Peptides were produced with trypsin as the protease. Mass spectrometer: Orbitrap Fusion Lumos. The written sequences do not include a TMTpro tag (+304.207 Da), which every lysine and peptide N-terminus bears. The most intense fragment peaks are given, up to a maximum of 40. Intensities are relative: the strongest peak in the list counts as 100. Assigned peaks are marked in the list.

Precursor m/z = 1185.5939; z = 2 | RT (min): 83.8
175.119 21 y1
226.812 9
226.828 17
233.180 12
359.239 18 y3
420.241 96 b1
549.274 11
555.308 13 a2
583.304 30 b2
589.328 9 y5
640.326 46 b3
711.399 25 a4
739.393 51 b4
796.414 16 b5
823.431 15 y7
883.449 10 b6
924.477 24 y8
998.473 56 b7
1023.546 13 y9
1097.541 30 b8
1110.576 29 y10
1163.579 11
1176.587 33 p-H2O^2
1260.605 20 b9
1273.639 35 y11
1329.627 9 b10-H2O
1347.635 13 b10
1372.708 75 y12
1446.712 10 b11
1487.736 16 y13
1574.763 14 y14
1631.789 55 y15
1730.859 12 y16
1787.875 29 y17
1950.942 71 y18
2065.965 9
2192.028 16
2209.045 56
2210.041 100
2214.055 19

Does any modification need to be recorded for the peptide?
Negative.

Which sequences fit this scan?
DYGVGSDVYSVTSFTELAR [99%]